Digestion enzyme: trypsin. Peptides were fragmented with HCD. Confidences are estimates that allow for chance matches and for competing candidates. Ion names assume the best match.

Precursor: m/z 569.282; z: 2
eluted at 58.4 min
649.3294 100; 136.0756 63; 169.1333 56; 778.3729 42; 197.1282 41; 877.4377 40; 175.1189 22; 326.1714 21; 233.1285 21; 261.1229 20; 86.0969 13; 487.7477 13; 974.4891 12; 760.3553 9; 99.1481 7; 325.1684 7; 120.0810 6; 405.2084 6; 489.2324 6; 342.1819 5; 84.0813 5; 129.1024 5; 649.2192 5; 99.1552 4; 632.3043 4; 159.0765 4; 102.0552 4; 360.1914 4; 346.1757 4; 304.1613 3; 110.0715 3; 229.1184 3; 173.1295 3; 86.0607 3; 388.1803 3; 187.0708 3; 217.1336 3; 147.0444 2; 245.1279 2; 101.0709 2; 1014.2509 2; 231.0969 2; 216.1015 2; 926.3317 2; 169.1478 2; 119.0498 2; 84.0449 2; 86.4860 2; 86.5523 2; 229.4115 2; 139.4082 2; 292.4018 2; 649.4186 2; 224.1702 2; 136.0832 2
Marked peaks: 175.12 (y1), 304.16 (y2), 405.21 (y3), 649.33 (y5), 325.17 (y5++), 778.37 (y6), 877.44 (y7), 974.49 (y8), 487.75 (y8++), 261.12 (b2), 360.19 (b3), 489.23 (b4), 388.18 (y3-NH3), 632.30 (y5-NH3), 760.36 (y6-H2O), 342.18 (b3-H2O), 233.13 (a2), 169.13 (int PV-CO), 197.13 (int PV), 217.13 (int PF-CO), 229.12 (int VE), 231.10 (int TE), 245.13 (int PF), 326.17 (int PVE), 346.18 (int PFT), 84.04 (Imm-E-H2O), 102.06 (Imm-E), 120.08 (Imm-F), 136.08 (Imm-Y)
Leading candidate: YPVEPFTER (confidence 99%)
Chemical formula: C53H76N12O16; Calculated mass: 1136.5502 Da; Intensity explained: 86%; Bond coverage: 7 of 8; Measured neutral mass: 1136.549 Da; Residues the ladder does not order: P5-F6